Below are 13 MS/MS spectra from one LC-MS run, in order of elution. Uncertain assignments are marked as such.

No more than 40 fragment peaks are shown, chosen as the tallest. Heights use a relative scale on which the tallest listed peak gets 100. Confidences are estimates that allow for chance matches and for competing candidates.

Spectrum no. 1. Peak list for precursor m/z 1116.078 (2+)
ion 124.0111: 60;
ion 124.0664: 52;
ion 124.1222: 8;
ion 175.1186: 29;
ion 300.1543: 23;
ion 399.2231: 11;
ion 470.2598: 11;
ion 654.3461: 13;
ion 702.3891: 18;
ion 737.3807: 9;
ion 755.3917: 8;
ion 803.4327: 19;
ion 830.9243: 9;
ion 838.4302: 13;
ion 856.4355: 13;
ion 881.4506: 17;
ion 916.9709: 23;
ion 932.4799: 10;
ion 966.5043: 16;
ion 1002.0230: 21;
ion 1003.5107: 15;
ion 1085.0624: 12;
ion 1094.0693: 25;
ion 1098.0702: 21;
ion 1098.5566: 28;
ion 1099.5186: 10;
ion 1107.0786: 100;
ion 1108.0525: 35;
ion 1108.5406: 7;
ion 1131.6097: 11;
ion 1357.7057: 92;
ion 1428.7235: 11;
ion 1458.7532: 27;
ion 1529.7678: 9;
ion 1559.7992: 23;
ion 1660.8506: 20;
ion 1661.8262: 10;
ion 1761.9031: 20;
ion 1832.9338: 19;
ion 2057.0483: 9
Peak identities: y(1) = 175.1186, y(6) = 702.3891, y(7) = 803.4327, y(8) = 932.4799, y(9) = 1003.5107, y(10) = 1131.6097, y(12) = 1357.7057, y(13) = 1458.7532, y(14) = 1559.7992, y(15) = 1660.8506, y(15)++ = 830.9243, y(16) = 1761.9031, y(16)++ = 881.4506, y(17) = 1832.9338, y(17)++ = 916.9709, y(18)++ = 966.5043, y(19)++ = 1002.0230, b(3) = 300.1543, b(4) = 399.2231, b(5) = 470.2598, b(14) = 1428.7235, b(15) = 1529.7678, b(20) = 2057.0483, b(7)-H2O = 654.3461, b(8)-H2O = 755.3917, b(9)-H2O = 856.4355, prec-H2O++ = 1107.0786
Peptide matches:
  EVAVATTTTPEKAETPNSTKR, probability 0.99
Backbone bonds with an ion: 14 of 20
Protein's organism: Bacteroides intestinalis

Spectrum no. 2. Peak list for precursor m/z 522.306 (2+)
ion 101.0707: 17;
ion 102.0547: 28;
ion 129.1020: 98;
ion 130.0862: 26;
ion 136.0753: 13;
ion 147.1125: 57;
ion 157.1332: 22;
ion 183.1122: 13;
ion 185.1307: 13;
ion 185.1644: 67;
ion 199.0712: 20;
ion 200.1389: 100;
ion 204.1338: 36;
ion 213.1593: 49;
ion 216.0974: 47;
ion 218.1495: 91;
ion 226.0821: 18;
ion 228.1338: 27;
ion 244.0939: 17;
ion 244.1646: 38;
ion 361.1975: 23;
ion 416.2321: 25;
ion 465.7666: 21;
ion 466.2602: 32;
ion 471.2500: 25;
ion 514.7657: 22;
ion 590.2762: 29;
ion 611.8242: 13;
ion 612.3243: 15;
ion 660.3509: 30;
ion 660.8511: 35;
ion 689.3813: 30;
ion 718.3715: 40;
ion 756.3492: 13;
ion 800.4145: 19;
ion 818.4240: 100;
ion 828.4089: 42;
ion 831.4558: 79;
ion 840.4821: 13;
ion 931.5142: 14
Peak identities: y(1) = 147.1125, y(2) = 204.1338, y(6) = 590.2762, y(7) = 718.3715, y(8) = 831.4558, y(8)++ = 416.2321, y(9)++ = 465.7666, b(2) = 213.1593, b(8) = 840.4821, y(1)-H2O = 129.1020, y(1)-NH3 = 130.0862, a(2) = 185.1644
Peptide matches:
  IVIKDGVDGK, probability 0.99
Backbone bonds with an ion: 6 of 9
Probably mixed in: NLEDKLDAK [z=2] - y(2) = 218.1495, b(2) = 228.1338, y(6) = 689.3813, y(7) = 818.4240, b(7) = 828.4089, y(8) = 931.5142

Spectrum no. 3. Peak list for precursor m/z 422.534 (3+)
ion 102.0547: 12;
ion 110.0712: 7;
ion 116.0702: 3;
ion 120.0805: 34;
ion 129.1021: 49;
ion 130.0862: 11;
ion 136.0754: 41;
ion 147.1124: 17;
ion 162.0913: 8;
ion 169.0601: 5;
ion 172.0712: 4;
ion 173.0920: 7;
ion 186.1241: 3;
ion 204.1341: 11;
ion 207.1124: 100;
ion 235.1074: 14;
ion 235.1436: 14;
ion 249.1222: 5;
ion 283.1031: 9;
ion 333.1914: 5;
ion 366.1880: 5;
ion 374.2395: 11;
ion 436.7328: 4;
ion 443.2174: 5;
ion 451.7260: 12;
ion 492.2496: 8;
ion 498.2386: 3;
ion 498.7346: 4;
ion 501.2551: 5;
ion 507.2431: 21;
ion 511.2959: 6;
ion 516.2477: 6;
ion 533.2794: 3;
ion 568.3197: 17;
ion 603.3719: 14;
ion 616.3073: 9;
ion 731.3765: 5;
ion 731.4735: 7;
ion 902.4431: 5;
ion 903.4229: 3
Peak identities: y(1) = 147.1124, y(2) = 204.1341, y(4) = 374.2395, y(5) = 511.2959, y(6) = 568.3197, y(7) = 731.3765, y(9) = 902.4431, y(9)++ = 451.7260, y(10)++ = 516.2477, b(2) = 235.1074, y(1)-H2O = 129.1021, y(1)-NH3 = 130.0862, y(2)-H2O = 186.1241, y(9)-NH3++ = 443.2174, y(10)-H2O++ = 507.2431, a(2) = 207.1124, internal-GN = 172.0712, imm. E = 102.0547, imm. H = 110.0712, imm. F = 120.0805, imm. Y = 136.0754
Peptide matches:
  SFEGNYGHGLGK, probability 0.99
Backbone bonds with an ion: 8 of 11

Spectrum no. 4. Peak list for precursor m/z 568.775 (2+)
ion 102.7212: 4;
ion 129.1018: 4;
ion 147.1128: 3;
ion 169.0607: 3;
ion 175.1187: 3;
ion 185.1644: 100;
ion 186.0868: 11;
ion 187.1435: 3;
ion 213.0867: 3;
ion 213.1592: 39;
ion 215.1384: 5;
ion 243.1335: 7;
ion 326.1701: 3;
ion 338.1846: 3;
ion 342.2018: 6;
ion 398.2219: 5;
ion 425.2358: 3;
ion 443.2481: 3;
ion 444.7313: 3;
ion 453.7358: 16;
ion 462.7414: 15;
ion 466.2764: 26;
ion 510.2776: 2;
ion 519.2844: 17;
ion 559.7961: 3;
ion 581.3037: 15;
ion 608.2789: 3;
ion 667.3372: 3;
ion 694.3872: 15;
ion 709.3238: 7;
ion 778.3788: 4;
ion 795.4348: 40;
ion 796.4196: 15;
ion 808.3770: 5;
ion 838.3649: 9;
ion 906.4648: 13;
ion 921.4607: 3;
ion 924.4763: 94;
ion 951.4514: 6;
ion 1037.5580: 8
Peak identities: y(1) = 175.1187, y(5) = 608.2789, y(6) = 709.3238, y(7) = 838.3649, y(8) = 951.4514, b(2) = 186.0868, b(2)-NH3 = 169.0607
Peptide matches:
  GQIETGDNFR, probability 0.90
Backbone bonds with an ion: 5 of 9
Protein's organism: Bacteroides intestinalis
Probably mixed in: VIETIDYRK [z=2] - y(1) = 147.1128, b(2) = 213.1592, b(3) = 342.2018, b(4) = 443.2481, y(3) = 466.2764, y(4) = 581.3037, y(5) = 694.3872, y(6) = 795.4348, y(7) = 924.4763, y(8) = 1037.5580

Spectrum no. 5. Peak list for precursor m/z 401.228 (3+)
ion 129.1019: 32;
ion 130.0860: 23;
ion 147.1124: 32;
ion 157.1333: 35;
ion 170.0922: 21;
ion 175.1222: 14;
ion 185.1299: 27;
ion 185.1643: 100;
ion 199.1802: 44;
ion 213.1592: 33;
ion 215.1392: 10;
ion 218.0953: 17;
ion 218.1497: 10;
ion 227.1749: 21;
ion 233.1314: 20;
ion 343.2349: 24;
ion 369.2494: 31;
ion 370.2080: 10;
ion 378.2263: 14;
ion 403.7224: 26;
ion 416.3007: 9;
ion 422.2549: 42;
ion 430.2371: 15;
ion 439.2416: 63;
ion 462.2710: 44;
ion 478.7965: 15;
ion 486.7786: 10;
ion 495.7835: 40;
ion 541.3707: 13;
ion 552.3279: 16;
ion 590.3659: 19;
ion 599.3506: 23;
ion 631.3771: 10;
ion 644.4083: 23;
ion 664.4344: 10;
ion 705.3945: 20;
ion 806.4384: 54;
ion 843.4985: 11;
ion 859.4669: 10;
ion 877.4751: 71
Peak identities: y(1) = 175.1222, y(3) = 416.3007, y(5) = 644.4083, y(7) = 843.4985, y(7)++ = 422.2549, y(8)++ = 478.7965, y(6)-NH3++ = 378.2263, a(2) = 218.0953
Peptide matches:
  NMIAQDIIKR, probability 0.90
Backbone bonds with an ion: 5 of 9
Probably mixed in: VLIATDKPFAK [z=3] - y(1) = 147.1124, b(2) = 213.1592, y(2) = 218.1497, y(4) = 462.2710, y(5) = 590.3659, y(6) = 705.3945, y(7) = 806.4384, y(8) = 877.4751

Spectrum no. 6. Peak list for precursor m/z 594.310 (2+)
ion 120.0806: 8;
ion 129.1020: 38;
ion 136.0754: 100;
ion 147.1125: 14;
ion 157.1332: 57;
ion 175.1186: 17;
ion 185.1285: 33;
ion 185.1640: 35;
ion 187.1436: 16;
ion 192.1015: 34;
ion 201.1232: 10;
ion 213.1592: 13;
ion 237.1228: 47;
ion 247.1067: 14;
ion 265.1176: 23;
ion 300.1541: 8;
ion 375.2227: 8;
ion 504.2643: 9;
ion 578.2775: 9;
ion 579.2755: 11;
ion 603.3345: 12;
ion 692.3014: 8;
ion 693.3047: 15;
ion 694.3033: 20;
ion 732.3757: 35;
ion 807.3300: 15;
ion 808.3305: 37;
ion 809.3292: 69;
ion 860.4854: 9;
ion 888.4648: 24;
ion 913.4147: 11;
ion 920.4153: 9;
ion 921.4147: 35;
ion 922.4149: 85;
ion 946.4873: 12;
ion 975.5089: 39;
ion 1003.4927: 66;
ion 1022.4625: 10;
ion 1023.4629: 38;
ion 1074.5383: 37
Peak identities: y(1) = 147.1125, y(3) = 375.2227, y(4) = 504.2643, y(5) = 603.3345, y(6) = 732.3757, y(8) = 888.4648, y(9) = 1003.4927, y(10) = 1074.5383, b(2) = 185.1285, b(3) = 300.1541, y(1)-H2O = 129.1020, a(2) = 157.1332
Peptide matches:
  LADGVEVEVEK, probability 0.99
Backbone bonds with an ion: 8 of 10

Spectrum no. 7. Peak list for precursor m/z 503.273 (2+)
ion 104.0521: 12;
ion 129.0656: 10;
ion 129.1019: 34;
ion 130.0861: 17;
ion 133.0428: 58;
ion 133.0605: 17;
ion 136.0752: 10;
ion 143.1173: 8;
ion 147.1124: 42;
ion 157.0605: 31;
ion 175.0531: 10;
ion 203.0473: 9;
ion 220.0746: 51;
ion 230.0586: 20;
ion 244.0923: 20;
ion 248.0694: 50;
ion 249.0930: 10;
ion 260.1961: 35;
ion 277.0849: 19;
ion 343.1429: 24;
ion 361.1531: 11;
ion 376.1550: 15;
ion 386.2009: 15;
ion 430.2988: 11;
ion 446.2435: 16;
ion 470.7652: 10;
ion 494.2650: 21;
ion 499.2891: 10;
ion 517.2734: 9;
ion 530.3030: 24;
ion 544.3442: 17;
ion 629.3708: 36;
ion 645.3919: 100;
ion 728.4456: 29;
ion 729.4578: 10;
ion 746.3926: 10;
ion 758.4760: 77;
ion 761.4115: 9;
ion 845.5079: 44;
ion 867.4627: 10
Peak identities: y(1) = 147.1124, y(2) = 260.1961, y(4) = 430.2988, y(5) = 544.3442, y(6) = 645.3919, y(7) = 758.4760, y(8) = 845.5079, b(2) = 248.0694, b(3) = 361.1531, y(1)-H2O = 129.1019, y(1)-NH3 = 130.0861, b(2)-H2O = 230.0586, b(3)-H2O = 343.1429, a(1) = 133.0428, a(2) = 220.0746, prec-H2O++ = 494.2650, internal-ITNG = 386.2009
Peptide matches:
  C(+57.02)SITNGILK, probability 0.99
Backbone bonds with an ion: 7 of 8

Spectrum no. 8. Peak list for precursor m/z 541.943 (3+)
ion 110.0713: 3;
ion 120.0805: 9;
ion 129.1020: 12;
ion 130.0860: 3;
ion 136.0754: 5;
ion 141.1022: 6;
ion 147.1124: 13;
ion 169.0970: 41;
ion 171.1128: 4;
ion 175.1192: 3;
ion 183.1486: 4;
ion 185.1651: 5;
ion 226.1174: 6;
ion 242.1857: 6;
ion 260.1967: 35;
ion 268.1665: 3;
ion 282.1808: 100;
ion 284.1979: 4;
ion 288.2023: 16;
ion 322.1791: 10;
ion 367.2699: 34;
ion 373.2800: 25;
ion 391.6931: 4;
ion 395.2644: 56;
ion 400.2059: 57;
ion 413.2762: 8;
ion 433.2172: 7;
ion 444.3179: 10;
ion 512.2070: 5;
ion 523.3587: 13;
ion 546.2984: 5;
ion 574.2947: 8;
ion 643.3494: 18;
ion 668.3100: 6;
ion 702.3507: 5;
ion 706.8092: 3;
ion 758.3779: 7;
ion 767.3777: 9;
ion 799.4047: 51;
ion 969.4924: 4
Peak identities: y(1) = 175.1192, y(4) = 433.2172, y(5) = 546.2984, y(6) = 643.3494, y(6)++ = 322.1791, y(7) = 758.3779, b(6) = 668.3100, b(7) = 767.3777, imm. Y = 136.0754
Peptide matches:
  SGKYTMVVDPINSGR, probability 0.90
Backbone bonds with an ion: 7 of 14

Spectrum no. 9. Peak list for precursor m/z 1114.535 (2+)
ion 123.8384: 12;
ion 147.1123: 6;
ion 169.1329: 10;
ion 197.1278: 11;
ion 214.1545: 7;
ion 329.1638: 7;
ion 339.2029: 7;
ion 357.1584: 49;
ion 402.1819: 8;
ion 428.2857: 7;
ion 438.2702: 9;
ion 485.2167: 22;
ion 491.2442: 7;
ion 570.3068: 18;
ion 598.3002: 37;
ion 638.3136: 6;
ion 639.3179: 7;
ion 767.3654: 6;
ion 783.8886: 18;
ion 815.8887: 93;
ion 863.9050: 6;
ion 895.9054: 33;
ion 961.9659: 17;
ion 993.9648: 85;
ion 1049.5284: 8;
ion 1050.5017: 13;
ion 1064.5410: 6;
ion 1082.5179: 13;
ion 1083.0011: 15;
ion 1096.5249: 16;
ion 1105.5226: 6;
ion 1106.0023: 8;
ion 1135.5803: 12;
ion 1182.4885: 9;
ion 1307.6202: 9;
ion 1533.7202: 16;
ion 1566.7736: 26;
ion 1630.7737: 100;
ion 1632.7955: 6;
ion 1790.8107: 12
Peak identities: y(1) = 147.1123, y(11) = 1064.5410, y(12) = 1135.5803, y(14) = 1307.6202, y(16) = 1533.7202, y(16)++ = 767.3654, y(17) = 1630.7737, y(17)++ = 815.8887, y(18) = 1790.8107, y(18)++ = 895.9054, y(20)++ = 993.9648, y(21)++ = 1050.5017, b(4) = 339.2029, b(5) = 438.2702, b(6) = 598.3002, y(17)-CH4SO = 1566.7736, y(17)-CH4SO++ = 783.8886, y(18)-CH4SO++ = 863.9050, y(20)-CH4SO++ = 961.9659, a(3) = 214.1545, a(6) = 570.3068, prec-H2O++ = 1105.5226, internal-PV-CO = 169.1329, internal-PV = 197.1278, internal-PVC(+57.02) = 357.1584
Peptide matches:
  AGIPVC(+57.02)PPEGDAGTGM(+15.99)VATNAVK, probability 0.90
Backbone bonds with an ion: 10 of 22

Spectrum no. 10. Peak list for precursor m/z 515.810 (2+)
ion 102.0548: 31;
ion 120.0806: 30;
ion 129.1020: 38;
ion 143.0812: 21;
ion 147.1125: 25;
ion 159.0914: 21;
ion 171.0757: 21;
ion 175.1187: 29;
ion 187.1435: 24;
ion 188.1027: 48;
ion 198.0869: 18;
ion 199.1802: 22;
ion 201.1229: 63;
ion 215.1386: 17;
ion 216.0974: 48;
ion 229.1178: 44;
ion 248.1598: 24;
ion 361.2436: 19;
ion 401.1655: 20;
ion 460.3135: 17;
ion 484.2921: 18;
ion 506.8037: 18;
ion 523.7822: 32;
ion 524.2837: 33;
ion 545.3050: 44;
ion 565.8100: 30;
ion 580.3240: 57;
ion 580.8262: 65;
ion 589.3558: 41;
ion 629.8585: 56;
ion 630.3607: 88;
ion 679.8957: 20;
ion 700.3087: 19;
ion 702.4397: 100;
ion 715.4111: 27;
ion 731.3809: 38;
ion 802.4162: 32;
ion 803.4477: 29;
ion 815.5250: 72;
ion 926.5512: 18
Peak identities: y(1) = 147.1125, y(2) = 248.1598, y(3) = 361.2436, y(4) = 460.3135, y(5) = 589.3558, y(6) = 702.4397, y(7) = 815.5250, b(2) = 216.0974, y(1)-H2O = 129.1020, b(2)-H2O = 198.0869, a(2) = 188.1027, prec-H2O++ = 506.8037, imm. E = 102.0548
Peptide matches:
  NTLLEVLTK, probability 0.99
Backbone bonds with an ion: 7 of 8
Protein's organism: Bacteroides intestinalis

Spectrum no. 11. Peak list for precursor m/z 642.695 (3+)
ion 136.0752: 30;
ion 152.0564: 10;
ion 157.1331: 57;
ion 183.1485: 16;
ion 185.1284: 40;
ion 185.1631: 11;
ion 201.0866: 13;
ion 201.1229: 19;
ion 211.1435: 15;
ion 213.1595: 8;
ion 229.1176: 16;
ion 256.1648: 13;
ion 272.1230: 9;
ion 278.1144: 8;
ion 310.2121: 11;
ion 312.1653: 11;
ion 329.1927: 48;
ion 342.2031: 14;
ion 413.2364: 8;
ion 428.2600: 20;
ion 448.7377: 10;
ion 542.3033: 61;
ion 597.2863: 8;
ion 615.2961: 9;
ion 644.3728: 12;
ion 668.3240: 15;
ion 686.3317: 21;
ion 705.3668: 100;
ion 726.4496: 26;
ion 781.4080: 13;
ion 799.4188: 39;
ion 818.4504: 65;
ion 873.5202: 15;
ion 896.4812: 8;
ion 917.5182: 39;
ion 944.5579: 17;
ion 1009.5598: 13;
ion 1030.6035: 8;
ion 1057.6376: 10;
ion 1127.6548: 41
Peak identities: y(3) = 329.1927, y(4) = 428.2600, y(5) = 542.3033, y(6) = 705.3668, y(7) = 818.4504, y(8) = 917.5182, y(9) = 1030.6035, y(10) = 1127.6548, b(2) = 185.1284, b(3) = 256.1648, b(7) = 686.3317, b(8) = 799.4188, b(10) = 1009.5598, y(3)-NH3 = 312.1653, b(7)-H2O = 668.3240, b(8)-H2O = 781.4080, a(2) = 157.1331, internal-LP-CO = 183.1485, internal-IV-CO = 185.1631, internal-AE = 201.0866, internal-LP = 211.1435, internal-IV = 213.1595, internal-AEA = 272.1230, internal-YN = 278.1144, internal-PIV = 310.2121, imm. Y = 136.0752
Peptide matches:
  AIAEATELPIVLYNVPGR, probability 0.99
Backbone bonds with an ion: 11 of 17
Probably mixed in: DILAFPQLIQK [z=2] - b(2) = 229.1176, b(3) = 342.2031, b(4) = 413.2364, y(6) = 726.4496, y(7) = 873.5202, y(8) = 944.5579, y(9) = 1057.6376

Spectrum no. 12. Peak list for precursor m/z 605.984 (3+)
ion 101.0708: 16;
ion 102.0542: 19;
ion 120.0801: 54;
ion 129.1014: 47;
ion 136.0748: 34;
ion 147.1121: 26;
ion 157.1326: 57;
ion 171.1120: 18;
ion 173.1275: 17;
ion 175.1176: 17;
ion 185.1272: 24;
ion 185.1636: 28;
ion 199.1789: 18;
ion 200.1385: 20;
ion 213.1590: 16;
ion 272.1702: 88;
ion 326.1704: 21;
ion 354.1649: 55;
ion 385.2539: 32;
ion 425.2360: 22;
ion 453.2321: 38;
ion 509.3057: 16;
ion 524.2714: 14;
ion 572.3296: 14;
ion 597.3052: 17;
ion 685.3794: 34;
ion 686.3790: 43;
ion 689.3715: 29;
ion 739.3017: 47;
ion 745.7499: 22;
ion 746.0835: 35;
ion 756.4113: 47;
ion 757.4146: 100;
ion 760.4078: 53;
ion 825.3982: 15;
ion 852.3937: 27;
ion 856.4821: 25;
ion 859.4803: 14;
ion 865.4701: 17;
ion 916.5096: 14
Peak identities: y(1) = 147.1121, y(6) = 739.3017, y(7) = 852.3937, b(5) = 509.3057, b(9) = 865.4701, y(1)-H2O = 129.1014, imm. Q = 101.0708, imm. E = 102.0542
Peptide matches:
  NPAIILADGVIGQM(+15.99)MEK, probability 0.45
  NPAIILADGVIGQMM(+15.99)EK, probability 0.40

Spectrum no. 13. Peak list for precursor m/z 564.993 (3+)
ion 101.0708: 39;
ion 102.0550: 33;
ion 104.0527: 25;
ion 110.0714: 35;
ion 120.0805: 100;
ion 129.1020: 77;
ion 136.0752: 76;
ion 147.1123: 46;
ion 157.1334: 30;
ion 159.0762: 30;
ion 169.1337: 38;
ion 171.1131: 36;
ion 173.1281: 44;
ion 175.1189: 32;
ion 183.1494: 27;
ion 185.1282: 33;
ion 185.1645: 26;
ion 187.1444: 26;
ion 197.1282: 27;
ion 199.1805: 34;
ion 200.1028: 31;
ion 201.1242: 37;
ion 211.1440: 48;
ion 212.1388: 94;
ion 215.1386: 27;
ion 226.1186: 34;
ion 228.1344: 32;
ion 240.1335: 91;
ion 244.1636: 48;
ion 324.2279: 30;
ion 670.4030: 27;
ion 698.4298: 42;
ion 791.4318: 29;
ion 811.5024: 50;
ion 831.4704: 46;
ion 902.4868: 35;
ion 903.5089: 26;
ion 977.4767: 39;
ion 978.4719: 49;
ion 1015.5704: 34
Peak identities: y(1) = 147.1123, y(2) = 244.1636, y(7) = 811.5024, b(2) = 185.1282, y(1)-H2O = 129.1020, a(2) = 157.1334, imm. Q = 101.0708, imm. E = 102.0550
Peptide matches:
  IAAQVENGVLNINLPK, probability 0.90
Backbone bonds with an ion: 4 of 15

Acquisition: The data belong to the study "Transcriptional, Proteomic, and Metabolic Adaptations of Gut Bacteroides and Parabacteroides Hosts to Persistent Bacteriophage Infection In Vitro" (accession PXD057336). The study asks how gut Bacteroides and Parabacteroides hosts adapt to persistent phage infection (crAss-like and other phages), allowing phage and host to coexist. Four phage-host pairs were serially co-cultured with phage, or without phage as controls, for 5 days in FAB medium, with 4 biological replicates each. Cell pellets and culture supernatants were collected at mid-log phase on day 5 for proteomics. The protease here was trypsin. The mass spectrometer used was Orbitrap Exploris 480, with HCD as the fragmentation method.